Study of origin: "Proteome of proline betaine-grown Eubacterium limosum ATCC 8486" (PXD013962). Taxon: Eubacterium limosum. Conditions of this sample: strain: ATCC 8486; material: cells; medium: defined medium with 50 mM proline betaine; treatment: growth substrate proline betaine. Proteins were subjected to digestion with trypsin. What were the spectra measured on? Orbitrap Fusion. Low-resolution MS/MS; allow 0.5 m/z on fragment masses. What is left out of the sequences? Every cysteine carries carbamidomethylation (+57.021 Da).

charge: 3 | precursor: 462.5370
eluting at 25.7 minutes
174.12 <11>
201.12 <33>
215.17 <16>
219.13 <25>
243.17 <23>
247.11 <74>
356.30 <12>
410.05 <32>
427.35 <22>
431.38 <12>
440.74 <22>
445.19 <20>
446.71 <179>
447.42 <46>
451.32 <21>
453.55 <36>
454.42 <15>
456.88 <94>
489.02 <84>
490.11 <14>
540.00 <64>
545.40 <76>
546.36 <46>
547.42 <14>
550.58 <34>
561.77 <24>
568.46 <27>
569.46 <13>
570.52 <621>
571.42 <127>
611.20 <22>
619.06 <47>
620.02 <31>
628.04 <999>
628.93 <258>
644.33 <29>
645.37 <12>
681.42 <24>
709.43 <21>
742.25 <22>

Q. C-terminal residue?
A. K = lysine.

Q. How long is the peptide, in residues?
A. The peptide has 11 residues.

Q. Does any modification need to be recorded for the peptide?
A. No, nothing to report.

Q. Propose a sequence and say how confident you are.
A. MDYSNMVNFHK
Est. probability: 99%

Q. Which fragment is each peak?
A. y4 at 545.40, y5 at 644.33, y8^2+ at 489.02, y9^2+ at 570.52, y10^2+ at 628.04, b2 at 247.11, b3 at 410.05, b5 at 611.20, b6 at 742.25, a2 at 219.13, precursor-H2O^3+ at 456.88, y5 iso1 at 645.37

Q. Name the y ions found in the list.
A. y4, y5, y8, y9 and y10.

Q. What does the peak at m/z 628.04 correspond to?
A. The ion y10^2+ accounts for m/z 628.04: the last 10 residues (DYSNMVNFHK), charge 2+.